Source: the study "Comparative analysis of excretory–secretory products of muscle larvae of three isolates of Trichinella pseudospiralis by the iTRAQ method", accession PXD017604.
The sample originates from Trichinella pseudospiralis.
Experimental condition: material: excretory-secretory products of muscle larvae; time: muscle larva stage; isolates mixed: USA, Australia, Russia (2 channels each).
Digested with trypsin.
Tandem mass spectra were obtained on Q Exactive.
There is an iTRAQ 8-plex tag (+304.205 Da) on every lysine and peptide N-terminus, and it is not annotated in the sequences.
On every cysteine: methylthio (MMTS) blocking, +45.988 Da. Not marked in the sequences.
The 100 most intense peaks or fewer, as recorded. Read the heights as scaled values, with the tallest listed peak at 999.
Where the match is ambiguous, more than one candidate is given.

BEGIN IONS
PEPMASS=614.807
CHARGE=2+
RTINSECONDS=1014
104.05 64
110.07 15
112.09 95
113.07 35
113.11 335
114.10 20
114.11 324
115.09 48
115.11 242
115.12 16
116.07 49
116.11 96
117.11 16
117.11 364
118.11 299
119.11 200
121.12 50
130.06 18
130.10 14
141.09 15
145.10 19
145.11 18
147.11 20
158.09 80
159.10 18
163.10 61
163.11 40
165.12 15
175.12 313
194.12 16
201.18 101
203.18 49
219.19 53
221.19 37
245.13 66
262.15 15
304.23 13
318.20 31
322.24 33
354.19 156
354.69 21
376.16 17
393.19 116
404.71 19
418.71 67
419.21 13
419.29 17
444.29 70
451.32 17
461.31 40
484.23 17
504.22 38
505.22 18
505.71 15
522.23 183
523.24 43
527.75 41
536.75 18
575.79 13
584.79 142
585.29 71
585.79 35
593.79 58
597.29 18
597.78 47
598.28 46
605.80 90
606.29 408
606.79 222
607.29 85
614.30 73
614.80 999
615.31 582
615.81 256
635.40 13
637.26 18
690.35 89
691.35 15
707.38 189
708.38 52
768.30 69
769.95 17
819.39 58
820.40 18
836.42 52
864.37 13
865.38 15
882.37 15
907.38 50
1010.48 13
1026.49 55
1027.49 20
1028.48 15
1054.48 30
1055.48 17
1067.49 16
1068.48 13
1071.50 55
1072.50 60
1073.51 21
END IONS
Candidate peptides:
#1 RMDEMSR	99%
Calculated monoisotopic mass: 1227.6007 Da | Matched intensity: 76% | Bond coverage: 6 of 6 | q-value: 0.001 | Neutral mass: 1227.599 Da
Peaks accounted for:
614.80	precursor^2
615.31	precursor^2 isotope
606.29	precursor-NH3^2
117.11	tag reporter
113.11	tag reporter
114.11	tag reporter
175.12	y1
118.11	tag reporter
615.81	precursor^2 2nd isotope
115.11	tag reporter
606.79	precursor-NH3^2 isotope
119.11	tag reporter
707.38	b3
522.23	y4
393.19	y3
116.11	tag reporter
112.09	immonium R-NH3
605.80	precursor-H2O^2
690.35	b3-NH3
607.29	precursor-NH3^2 2nd isotope
158.09	y1-NH3
768.30	y6
418.71	b4^2
245.13	y2-NH3
104.05	immonium M
819.39	b4-NH3
708.38	b3 isotope
836.42	b4
121.12	tag reporter
523.24	y4 isotope
527.75	b6^2
461.31	b1
504.22	y4-H2O
114.10	tag reporter
637.26	y5
376.16	y3-NH3
484.23	b5^2
117.11	tag reporter
115.12	tag reporter
262.15	y2
691.35	b3-NH3 isotope
419.21	b4^2 isotope